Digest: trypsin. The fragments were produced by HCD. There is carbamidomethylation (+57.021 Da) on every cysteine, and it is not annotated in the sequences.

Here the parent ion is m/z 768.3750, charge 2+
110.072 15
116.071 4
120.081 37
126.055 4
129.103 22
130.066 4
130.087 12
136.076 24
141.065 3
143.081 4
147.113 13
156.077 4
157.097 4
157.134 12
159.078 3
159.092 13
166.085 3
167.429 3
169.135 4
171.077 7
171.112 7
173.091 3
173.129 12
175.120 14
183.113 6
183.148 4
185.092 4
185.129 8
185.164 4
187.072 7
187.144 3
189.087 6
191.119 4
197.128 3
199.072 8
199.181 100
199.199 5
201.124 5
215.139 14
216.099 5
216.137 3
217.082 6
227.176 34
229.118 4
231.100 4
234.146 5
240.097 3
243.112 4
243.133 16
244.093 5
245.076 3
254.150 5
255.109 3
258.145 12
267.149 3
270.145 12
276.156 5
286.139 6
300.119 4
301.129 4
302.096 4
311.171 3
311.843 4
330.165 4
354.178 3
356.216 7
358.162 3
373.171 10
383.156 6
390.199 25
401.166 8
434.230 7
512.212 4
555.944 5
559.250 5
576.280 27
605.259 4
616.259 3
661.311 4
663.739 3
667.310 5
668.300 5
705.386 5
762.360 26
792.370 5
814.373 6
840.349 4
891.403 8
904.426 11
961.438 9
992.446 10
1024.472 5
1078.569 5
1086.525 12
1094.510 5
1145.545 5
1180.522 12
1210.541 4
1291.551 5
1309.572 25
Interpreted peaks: 147.113 y1 +K; 276.156 y2 +E; 390.199 y3 +N; 576.280 y4 +W; 762.360 y5 +W; 891.403 y6 +E; 992.446 y7 +T; 1180.522 y9 +ST; 1309.572 y10 +E; 227.176 b2 +LI; 356.216 b3 +E; 129.103 y1-H2O; 130.087 y1-NH3; 258.145 y2-H2O; 373.171 y3-NH3; 559.250 y4-NH3; 1291.551 y10-H2O; 199.181 a2; 171.077 internal ST-H2O; 189.087 internal ST; 199.072 internal ES-H2O; 215.139 internal IE-CO; 216.099 internal NE-CO; 217.082 internal ES; 231.100 internal TE; 243.133 internal IE; 244.093 internal NE; 301.129 internal WN; 330.165 internal IES; 159.092 imm W
Candidates:
1. LIESTTEWWNEK (99%)
Elemental formula: C70H102N16O23 | Calculated mass: 1534.7304 Da | Bonds covered: 9 of 11 | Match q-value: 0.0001